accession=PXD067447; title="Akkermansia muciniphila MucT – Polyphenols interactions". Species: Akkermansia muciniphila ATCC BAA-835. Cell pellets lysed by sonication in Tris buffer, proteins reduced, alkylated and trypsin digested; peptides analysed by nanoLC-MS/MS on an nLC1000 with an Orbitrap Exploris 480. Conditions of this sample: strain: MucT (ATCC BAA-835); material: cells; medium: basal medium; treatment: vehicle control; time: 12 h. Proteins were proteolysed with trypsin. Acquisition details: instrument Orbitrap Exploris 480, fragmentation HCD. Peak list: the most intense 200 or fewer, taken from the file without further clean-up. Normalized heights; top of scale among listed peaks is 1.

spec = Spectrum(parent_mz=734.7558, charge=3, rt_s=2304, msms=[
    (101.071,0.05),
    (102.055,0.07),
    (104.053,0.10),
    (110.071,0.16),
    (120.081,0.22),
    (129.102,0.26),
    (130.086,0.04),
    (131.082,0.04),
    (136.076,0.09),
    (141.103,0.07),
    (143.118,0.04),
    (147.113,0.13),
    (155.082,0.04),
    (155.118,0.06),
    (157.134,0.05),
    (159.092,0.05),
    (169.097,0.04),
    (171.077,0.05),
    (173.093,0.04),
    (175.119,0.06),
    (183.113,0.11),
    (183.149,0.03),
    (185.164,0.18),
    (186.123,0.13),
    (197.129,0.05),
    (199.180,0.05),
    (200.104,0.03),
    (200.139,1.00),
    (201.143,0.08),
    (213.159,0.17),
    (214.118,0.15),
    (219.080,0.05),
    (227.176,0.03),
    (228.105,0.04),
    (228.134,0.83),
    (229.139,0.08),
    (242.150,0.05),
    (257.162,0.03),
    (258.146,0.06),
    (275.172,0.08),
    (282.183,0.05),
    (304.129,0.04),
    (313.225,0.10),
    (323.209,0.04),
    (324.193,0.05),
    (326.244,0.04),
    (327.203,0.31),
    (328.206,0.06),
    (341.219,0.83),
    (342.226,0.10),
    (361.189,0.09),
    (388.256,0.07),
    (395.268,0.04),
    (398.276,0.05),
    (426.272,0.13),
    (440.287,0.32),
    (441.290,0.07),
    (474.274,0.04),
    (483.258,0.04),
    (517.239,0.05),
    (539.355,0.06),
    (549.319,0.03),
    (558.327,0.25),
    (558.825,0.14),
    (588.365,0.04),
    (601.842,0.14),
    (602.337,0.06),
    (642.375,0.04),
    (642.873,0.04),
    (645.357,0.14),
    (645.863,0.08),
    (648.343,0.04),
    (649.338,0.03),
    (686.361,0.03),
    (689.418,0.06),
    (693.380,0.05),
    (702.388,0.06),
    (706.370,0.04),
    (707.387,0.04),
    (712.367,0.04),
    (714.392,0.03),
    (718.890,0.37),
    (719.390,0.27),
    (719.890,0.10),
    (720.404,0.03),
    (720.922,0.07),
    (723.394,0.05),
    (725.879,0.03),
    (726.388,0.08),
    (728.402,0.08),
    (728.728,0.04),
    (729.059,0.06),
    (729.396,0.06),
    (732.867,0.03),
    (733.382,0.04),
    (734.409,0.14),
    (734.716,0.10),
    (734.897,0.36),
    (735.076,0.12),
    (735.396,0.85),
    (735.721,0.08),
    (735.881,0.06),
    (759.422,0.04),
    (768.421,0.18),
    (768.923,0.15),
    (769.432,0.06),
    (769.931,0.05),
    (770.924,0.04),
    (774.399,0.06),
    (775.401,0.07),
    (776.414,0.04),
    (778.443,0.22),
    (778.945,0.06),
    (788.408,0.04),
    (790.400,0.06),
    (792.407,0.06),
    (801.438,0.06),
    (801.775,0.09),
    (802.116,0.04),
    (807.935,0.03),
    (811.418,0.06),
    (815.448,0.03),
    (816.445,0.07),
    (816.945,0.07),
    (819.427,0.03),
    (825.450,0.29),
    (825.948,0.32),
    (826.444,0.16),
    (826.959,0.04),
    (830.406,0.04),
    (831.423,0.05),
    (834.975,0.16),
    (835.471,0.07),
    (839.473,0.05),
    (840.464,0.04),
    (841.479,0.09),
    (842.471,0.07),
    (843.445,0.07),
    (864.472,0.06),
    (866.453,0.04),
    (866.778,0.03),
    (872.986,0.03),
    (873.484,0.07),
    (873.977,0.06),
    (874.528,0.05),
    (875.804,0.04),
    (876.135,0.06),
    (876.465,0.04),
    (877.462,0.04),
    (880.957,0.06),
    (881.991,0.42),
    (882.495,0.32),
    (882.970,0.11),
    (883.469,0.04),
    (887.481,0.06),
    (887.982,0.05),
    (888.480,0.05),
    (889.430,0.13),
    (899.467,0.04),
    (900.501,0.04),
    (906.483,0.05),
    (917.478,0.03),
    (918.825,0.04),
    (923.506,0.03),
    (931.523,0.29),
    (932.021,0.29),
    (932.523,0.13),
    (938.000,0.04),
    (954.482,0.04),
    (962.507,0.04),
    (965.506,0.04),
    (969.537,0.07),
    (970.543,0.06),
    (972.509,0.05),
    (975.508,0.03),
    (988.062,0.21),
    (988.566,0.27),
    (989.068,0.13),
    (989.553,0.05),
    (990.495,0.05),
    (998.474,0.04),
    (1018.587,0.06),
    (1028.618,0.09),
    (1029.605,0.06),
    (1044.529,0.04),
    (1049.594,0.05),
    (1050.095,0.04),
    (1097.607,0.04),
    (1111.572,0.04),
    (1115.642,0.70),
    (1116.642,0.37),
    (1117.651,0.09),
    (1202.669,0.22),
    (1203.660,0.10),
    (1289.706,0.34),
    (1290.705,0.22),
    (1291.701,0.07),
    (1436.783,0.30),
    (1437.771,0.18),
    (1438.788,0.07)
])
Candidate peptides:
1. NLLVINVFSSPGSGKTSLLQK | very high
Mods: none; Monoisotopic mass: 2201.2420 Da; Explained intensity: 62%; Cleavages seen: 16 of 20; From protein: Hydrogenase accessory protein HypB (Amuc_1398, B2UKU9); Position in protein: 45-65; Measured neutral mass: 2201.246 Da; Stretches of unproven order: N1-L2, G12-S13, G14-K15, S17-L18
Peak labels:
y1: 147.113
y2: 275.172
y3: 388.256
y5: 588.365
y6: 689.418
y8: 874.528
y10: 1018.587
y11: 1115.642
y11(2+): 558.327
y12: 1202.669
y12(2+): 601.842
y13: 1289.706
y13(2+): 645.357
y14: 1436.783
y14(2+): 718.890
y15(2+): 768.421
y16(2+): 825.450
y17(2+): 881.991
y18(2+): 931.523
y19(2+): 988.062
b2: 228.134
b3: 341.219
b4: 440.287
y1-H2O: 129.102
y1-NH3: 130.086
y2-H2O: 257.162
y2-NH3: 258.146
y11-H2O(2+): 549.319
y15-H2O(2+): 759.422
y16-H2O(2+): 816.445
y17-H2O(2+): 872.986
y17-NH3(2+): 873.484
b3-H2O: 323.209
b3-NH3: 324.193
a2: 200.139
a3: 313.225
PG internal: 155.082
LV-CO internal: 185.164
GK internal: 186.123
LL-CO internal: 199.180
LV internal: 213.159
NV internal: 214.118
LL internal: 227.176
LQ internal: 242.150
LLV internal: 326.244
VIN internal: 327.203
NVF internal: 361.189
VINV internal: 426.272
INVF internal: 474.274
immonium Q: 101.071
immonium F: 120.081
a2+i: 201.143
b2+i: 229.139
VIN internal+i: 328.206
b3+i: 342.226
b4+i: 441.290
y11(2+)+i: 558.825
y13(2+)+i: 645.863
y14(2+)+i: 719.390
y14(2+)+2i: 719.890
y15(2+)+i: 768.923
y15(2+)+2i: 769.432
y15(2+)+3i: 769.931
y16-H2O(2+)+i: 816.945
y16(2+)+i: 825.948
y16(2+)+2i: 826.444
y17-NH3(2+)+i: 873.977
y17(2+)+i: 882.495
y18(2+)+i: 932.021
y18(2+)+2i: 932.523
y19(2+)+i: 988.566
y19(2+)+2i: 989.068
y11+i: 1116.642
y11+2i: 1117.651
y13+i: 1290.705
y13+2i: 1291.701